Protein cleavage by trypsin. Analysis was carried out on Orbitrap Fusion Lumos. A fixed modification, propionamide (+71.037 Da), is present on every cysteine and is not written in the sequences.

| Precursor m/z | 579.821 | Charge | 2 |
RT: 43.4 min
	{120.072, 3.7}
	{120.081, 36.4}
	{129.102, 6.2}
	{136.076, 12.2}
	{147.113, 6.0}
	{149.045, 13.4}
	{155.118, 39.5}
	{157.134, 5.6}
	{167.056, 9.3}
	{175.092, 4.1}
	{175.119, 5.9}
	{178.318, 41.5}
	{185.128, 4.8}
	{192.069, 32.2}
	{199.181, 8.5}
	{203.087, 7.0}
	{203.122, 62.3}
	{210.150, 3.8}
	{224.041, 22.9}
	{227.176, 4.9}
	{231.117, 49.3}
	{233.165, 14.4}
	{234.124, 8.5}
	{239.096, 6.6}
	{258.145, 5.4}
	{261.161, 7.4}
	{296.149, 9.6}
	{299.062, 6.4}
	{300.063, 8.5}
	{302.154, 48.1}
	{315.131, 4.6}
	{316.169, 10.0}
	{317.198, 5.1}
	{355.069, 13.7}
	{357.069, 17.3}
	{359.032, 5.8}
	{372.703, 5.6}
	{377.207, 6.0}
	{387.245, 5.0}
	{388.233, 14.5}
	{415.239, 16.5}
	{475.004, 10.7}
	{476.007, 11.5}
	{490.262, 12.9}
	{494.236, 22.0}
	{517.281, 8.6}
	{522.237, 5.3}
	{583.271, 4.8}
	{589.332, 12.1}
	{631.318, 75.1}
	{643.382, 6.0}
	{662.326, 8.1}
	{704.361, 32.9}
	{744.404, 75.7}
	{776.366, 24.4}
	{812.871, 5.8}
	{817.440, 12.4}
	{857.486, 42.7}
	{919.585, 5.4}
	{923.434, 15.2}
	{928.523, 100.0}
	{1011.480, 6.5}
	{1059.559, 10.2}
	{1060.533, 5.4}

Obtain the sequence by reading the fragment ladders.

In neutral form, the 2+ precursor at m/z 579.821 has a mass of 1157.627 Da.

y series | from C-terminus | start H2O + H+ (19.018):
y1 175.119: +156.101 = R
y3 317.198: +142.079 = tentatively A + A
y4 388.233: +71.035 = A
y6 631.318: +243.085 = possibly D + Q, or E + N, or G + W
y7 744.404: +113.086 = L/I
y8 857.486: +113.082 = L/I
y9 928.523: +71.037 = A
y10 1059.559: +131.036 = M
Remainder from the last y ion to MH+: 99.08 = V

The b ladder begins at 1.007 (a proton) and is read from the N-terminus:
b2 231.117: +230.110 = possibly E + T, or M + V
b3 302.154: +71.037 = A
b4 415.239: +113.085 = L/I

Sequence with mass gaps: VMALL[gap 243.085]A[gap 142.079]R. Any L could be I.

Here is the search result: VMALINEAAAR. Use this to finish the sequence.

The gap of 243.085 is NE, calculated 243.086.
The gap of 142.079 is AA, calculated 142.074.
Calculated mass 1157.623 Da; observed 1157.627 Da.

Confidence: high, 99%
Peaks accounted for:
157.134,internal AL-CO
175.092,internal MA-CO
175.119,y1
185.128,internal AL
199.181,internal LI-CO
203.087,internal MA
203.122,a2
227.176,internal LI
231.117,b2
302.154,b3
315.131,internal NEA
316.169,internal MAL
317.198,y3
372.703,y7 2+
387.245,a4
388.233,y4
415.239,b4
631.318,y6
744.404,y7
857.486,y8
928.523,y9
1059.559,y10
Likely co-fragmented peptide: LHGGEPANFLDVGGGATK [z=3] - y1 147.113, y6 490.262, b5 494.236, y7 589.332, b7 662.326, y8 704.361, b8 776.366, y9 817.440, b9 923.434